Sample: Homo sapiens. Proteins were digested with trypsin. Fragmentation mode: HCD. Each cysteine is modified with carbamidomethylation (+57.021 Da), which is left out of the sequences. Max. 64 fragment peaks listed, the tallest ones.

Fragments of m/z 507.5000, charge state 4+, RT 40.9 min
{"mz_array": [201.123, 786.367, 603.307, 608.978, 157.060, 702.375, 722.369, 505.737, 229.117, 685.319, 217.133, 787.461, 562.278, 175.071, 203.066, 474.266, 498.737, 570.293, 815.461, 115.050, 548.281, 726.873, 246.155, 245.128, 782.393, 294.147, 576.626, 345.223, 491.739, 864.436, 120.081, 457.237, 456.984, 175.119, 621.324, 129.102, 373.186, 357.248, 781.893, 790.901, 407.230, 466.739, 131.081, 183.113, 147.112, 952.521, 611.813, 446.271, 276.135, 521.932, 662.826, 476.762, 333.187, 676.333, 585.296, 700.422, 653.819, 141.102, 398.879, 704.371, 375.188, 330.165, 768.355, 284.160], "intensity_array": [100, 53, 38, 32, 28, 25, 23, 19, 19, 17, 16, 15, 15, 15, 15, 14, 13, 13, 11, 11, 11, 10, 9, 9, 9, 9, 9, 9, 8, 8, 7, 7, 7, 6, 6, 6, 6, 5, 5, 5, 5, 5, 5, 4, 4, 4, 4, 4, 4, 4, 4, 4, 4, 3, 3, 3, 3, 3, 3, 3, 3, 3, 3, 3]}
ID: SDPFQKEQDHLVEEVAR, probability 0.99
Formula: C87H135N25O31 | Monoisotopic mass: 2025.9756 Da | Precursor error: -2.3 ppm | Backbone bonds with an ion: 13 of 16 | Protein match: HAUS augmin-like complex subunit 6 (HAUS6, Q7Z4H7) | Protein's organism: Homo sapiens | Residues whose order the peaks leave open: S1-D2, E7-D9
Fragment annotation:
m/z 120.08: immonium F
m/z 175.07: a2+
m/z 175.12: y1+
m/z 203.07: b2+
m/z 246.16: y2+
m/z 345.22: y3+
m/z 373.19: internal-PFQ
m/z 456.98: y15++++
m/z 457.24: y4-NH3+
m/z 474.27: y4+
m/z 476.76: y8++
m/z 576.63: y14+++
m/z 585.30: y5-H2O+
m/z 603.31: y5+
m/z 608.98: y15+++
m/z 653.82: y11-H2O++
m/z 662.83: y11++
m/z 676.33: precursor+++
m/z 702.38: y6+
m/z 726.87: y12++
m/z 768.36: b13-H2O++
m/z 781.89: y13-H2O++
m/z 782.39: y13-NH3++
m/z 790.90: y13++
m/z 815.46: y7+
m/z 864.44: y14++
m/z 952.52: y8+